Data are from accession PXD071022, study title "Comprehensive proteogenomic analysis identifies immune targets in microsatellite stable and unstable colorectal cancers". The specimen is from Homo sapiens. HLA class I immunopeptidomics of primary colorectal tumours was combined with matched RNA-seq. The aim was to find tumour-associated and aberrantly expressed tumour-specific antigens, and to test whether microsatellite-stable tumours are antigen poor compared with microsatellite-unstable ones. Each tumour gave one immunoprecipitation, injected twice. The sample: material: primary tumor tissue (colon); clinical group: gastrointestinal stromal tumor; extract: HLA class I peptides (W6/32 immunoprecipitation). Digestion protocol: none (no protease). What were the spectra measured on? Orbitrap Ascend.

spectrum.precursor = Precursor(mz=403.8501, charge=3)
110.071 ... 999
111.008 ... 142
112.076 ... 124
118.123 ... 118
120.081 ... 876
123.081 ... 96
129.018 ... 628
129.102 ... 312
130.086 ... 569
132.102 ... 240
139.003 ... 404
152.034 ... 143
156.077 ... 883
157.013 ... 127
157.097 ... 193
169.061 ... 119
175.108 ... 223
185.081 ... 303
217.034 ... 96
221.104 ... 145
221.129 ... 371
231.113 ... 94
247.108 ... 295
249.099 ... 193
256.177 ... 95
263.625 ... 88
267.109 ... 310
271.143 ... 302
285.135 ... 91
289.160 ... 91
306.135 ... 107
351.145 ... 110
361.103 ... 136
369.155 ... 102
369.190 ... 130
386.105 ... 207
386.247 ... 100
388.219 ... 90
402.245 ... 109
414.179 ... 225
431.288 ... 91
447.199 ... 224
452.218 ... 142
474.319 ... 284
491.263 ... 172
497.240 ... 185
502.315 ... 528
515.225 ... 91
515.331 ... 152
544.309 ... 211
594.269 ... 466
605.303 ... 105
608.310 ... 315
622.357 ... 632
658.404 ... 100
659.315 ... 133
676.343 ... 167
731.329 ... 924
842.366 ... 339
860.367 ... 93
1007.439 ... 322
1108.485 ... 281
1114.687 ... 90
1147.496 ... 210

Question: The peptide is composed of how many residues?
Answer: Its length is 9 residues.

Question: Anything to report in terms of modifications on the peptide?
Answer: No, nothing to report.

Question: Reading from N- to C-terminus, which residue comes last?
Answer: H, that is, histidine.

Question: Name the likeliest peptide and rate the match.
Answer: {"TTFEHFYQH": "confident, 99%"}

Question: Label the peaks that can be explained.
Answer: imm(H) = 110.07, imm(F) = 120.08, y1 = 156.08, a2 = 175.11, y2-NH3 = 267.11, internal-FEH = 414.18, y3 = 447.20, internal-TFEH = 515.23, y4 = 594.27, y5 = 731.33, y6-H2O = 842.37, y6 = 860.37, y7 = 1007.44, y8 = 1108.49